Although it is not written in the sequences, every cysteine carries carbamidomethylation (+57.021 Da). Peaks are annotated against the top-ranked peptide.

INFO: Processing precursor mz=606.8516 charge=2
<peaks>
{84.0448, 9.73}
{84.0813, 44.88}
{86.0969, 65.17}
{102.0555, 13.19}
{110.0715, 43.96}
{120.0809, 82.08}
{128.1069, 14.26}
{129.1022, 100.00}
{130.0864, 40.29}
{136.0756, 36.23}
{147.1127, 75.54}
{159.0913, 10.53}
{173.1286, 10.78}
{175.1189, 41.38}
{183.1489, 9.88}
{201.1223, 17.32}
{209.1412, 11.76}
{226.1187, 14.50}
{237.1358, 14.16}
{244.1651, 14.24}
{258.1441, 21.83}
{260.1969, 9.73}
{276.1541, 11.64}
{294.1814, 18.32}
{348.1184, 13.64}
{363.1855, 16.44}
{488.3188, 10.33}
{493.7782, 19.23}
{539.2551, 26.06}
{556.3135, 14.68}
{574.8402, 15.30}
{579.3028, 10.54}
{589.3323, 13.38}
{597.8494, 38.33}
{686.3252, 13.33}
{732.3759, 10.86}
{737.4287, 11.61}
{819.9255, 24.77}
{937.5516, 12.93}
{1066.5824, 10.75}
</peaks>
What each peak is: no ion series assigned
Possible peptides: unknown
Observed mass: 1211.689 Da

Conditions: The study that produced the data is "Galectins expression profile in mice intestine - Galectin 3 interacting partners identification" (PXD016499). Biological source: Mus musculus. Conditions of this sample: strain: C57BL/6; material: jejunum enterocytes. The protease here was trypsin. Fragmentation = HCD.